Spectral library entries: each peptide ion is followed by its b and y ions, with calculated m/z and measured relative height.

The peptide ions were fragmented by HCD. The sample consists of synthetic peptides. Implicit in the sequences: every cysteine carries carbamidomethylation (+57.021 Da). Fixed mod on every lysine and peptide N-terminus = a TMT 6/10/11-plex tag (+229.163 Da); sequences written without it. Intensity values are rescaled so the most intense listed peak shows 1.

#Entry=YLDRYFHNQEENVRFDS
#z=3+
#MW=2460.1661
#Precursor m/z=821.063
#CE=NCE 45
#m/z (Th)	Int.	assignment
106.050	0.050	y1
221.077	0.090	y2
389.226	0.270	b4++
393.234	0.770	b1
470.758	0.100	b5++
506.318	0.390	b2
524.246	0.120	y4
544.292	0.170	b6++
612.822	0.290	b7++
621.345	1.000	b3
623.315	0.120	y5
669.843	0.280	b8++
733.873	0.080	b9++
737.358	0.150	y6
777.446	0.060	b4
798.394	0.100	b10++
866.400	0.110	y7
919.937	0.110	b12++
995.443	0.090	y8
1087.577	0.060	b6

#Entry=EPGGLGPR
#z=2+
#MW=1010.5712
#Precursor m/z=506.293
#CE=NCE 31
#m/z (Th)	Int.	assignment
175.119	0.080	y1
272.172	0.030	y2
327.190	0.020	y7++
329.193	0.040	y3
359.213	0.490	b1
442.277	0.010	y4
456.266	0.020	b2
499.299	0.020	y5
513.287	0.030	b3
556.320	0.030	y6
570.308	0.190	b4
653.373	1.000	y7
683.393	0.260	b5
740.414	0.380	b6
837.467	0.050	b7

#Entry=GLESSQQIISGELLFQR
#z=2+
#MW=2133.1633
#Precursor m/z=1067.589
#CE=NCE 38
#m/z (Th)	Int.	assignment
175.119	0.730	y1
287.192	0.700	b1
303.178	0.200	y2
400.276	0.560	b2
450.246	0.270	y3
529.318	1.000	b3
563.330	0.150	y4
588.343	0.160	y10++
616.350	0.450	b4
676.414	0.540	y5
703.382	0.350	b5
803.433	0.190	y14++
805.457	0.060	y6
831.441	0.490	b6
862.478	0.200	y7
949.510	0.480	y8
959.500	0.980	b7
1062.594	0.410	y9
1072.584	0.610	b8
1175.678	0.210	y10
1185.668	0.260	b9
1272.700	0.080	b10
1303.737	0.180	y11
1329.721	0.030	b11
1431.795	0.100	y12
1458.764	0.150	b12
1518.828	0.110	y13
1571.848	0.070	b13
1605.859	0.160	y14
1684.932	0.030	b14
1734.902	0.050	y15
1960.059	0.020	b16

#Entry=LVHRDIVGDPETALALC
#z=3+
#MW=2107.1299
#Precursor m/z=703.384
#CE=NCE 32
#m/z (Th)	Int.	assignment
179.048	0.765	y1
292.133	0.333	y2
343.254	0.059	b1
363.170	0.039	y3
425.758	0.039	b5++
442.323	0.059	b2
531.835	0.020	b7++
617.859	0.843	b9++
648.339	0.020	y6
666.385	0.039	b10++
730.907	0.177	b11++
781.430	0.235	b12++
816.949	1.000	b13++
850.510	0.020	b5
873.491	0.490	b14++
909.010	0.588	b15++
965.552	0.039	b16++
1234.711	0.078	b9

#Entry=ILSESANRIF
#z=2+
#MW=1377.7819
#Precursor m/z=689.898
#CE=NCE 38
#m/z (Th)	Int.	assignment
166.086	0.040	y1
279.170	0.060	y2
343.254	0.630	b1
435.271	0.030	y3
456.338	0.260	b2
543.370	0.130	b3
550.817	1.000	b8++
607.359	0.150	b9++
672.413	0.320	b4
707.383	0.280	y6
759.445	0.260	b5
830.482	0.180	b6
836.426	0.080	y7
923.458	0.350	y8
944.525	0.130	b7
1036.542	0.480	y9

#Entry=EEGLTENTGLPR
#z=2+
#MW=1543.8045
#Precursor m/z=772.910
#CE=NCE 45
#m/z (Th)	Int.	assignment
175.119	0.898	y1
272.172	0.932	y2
359.213	0.898	b1
385.256	0.102	y3
442.277	0.237	y4
488.255	0.576	b2
543.325	0.153	y5
545.277	0.898	b3
657.368	0.288	y6
658.361	1.000	b4
759.409	0.356	b5
786.410	0.068	y7
887.458	0.085	y8
888.451	0.475	b6
1000.542	0.034	y9
1002.494	0.186	b7
1057.564	0.119	y10
1103.542	0.051	b8
1160.563	0.068	b9
1186.606	0.034	y11
1370.700	0.068	b11

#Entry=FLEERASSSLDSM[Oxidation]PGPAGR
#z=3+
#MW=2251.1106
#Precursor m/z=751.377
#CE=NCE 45
#m/z (Th)	Int.	assignment
175.119	0.570	y1
200.619	0.032	y4++
232.140	0.108	y2
277.656	0.054	y6++
303.178	0.054	y3
377.239	0.613	b1
400.230	0.269	y4
452.758	0.140	b5++
457.252	0.247	y5
488.277	0.043	b6++
490.323	0.462	b2
531.793	0.032	b7++
554.305	0.957	y6
575.309	0.043	b8++
618.825	0.226	b9++
619.365	0.699	b3
675.367	0.118	b10++
701.340	0.021	y7
732.880	1.000	b11++
748.408	0.333	b4
776.396	0.344	b12++
788.372	0.021	y8
904.509	0.032	b5
1039.507	0.129	b18++
1149.610	0.021	b8
1236.642	0.097	b9
1464.753	0.075	b11

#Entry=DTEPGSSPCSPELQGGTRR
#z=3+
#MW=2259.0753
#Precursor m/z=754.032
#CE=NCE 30
#m/z (Th)	Int.	assignment
575.287	0.667	b3
843.405	1.000	y16++
903.426	0.667	b7
958.450	0.333	y18++

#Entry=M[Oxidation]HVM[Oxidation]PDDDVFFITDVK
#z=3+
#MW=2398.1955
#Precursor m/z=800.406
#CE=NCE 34
#m/z (Th)	Int.	assignment
307.170	0.050	b3++
376.276	0.380	y1
380.688	0.140	b4++
475.344	0.450	y2
486.728	0.040	b6++
514.265	0.070	b2
544.241	0.120	b7++
590.371	0.270	y3
601.755	1.000	b8++
613.333	0.140	b3
651.289	0.560	b9++
691.419	0.670	y4
724.823	0.240	b10++
760.368	0.270	b4
798.357	0.040	b11++
804.503	0.310	y5
951.571	0.190	y6
1098.640	0.110	y7

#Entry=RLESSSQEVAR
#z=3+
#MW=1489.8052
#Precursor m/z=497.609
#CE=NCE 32
#m/z (Th)	Int.	assignment
175.119	0.500	y1
193.639	0.077	b1++
246.156	0.103	y2
314.703	0.244	b3++
345.224	0.256	y3
358.219	0.077	b4++
401.735	0.038	b5++
445.251	0.077	b6++
474.267	0.244	y4
509.280	0.218	b7++
573.801	1.000	b8++
602.326	0.192	y5
623.335	0.372	b9++
658.854	0.282	b10++
689.358	0.141	y6
776.390	0.090	y7
863.422	0.128	y8
992.464	0.051	y9
1146.595	0.064	b8

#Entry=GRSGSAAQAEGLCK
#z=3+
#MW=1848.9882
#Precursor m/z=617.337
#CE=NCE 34
#m/z (Th)	Int.	assignment
222.150	0.040	b2++
265.666	0.030	b3++
268.657	0.200	y2++
325.199	0.070	y3++
337.693	0.030	b5++
353.710	0.030	y4++
373.211	0.080	b6++
376.276	0.360	y1
408.730	0.170	b7++
418.231	0.030	y5++
453.749	0.020	y6++
472.759	0.890	b8++
508.278	0.570	b9++
517.779	0.020	y7++
536.306	0.770	y2
572.799	1.000	b10++
601.310	0.610	b11++
649.390	0.130	y3
657.852	0.260	b12++
706.412	0.500	y4
737.867	0.060	b13++
816.453	0.050	b7
835.455	0.180	y5
906.492	0.130	y6
944.511	0.050	b8
1015.548	0.020	b9
1034.550	0.020	y7
1144.591	0.030	b10
1201.612	0.030	b11